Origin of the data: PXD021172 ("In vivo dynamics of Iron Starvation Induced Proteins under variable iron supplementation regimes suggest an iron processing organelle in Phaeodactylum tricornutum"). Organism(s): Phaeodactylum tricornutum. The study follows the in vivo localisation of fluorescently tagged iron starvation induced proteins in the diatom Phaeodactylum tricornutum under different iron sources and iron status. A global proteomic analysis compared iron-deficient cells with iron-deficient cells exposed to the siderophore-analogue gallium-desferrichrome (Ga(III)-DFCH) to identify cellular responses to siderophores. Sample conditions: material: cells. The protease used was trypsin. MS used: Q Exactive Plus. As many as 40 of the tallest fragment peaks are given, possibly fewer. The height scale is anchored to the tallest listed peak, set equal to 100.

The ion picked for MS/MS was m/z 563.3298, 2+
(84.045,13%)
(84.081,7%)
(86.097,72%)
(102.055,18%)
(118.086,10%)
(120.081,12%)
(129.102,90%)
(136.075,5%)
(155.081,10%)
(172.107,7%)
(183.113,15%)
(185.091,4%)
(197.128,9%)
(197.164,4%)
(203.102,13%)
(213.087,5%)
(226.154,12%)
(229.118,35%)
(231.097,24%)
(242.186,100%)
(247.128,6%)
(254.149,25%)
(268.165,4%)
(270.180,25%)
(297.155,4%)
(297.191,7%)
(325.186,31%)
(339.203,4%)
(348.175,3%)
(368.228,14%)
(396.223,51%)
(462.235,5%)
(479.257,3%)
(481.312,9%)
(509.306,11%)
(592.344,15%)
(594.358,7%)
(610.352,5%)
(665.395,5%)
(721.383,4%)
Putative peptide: [Carbamidomethyl]-VLPGVAALTEV (fair, 70%)
Neutral mass: 1124.645 Da
Annotated peaks: 118.086 [y1 +V] | 247.128 [y2 +E] | 348.175 [y3 +T] | 270.180 [b2 +[Carbamidomethyl]-VL] | 594.358 [b6] | 665.395 [b7 +A] | 229.118 [y2-H2O] | 129.102 [a1] | 242.186 [a2] | 155.081 [PG internal] | 203.102 [TE-CO internal] | 213.087 [TE-H2O internal] | 231.097 [TE internal] | 254.149 [PGV internal] | 268.165 [LPG internal] | 325.186 [PGVA internal] | 396.223 [PGVAA internal] | 509.306 [PGVAAL internal] | 84.045 [E-H2O immonium] | 86.097 [L/I immonium] | 102.055 [E immonium]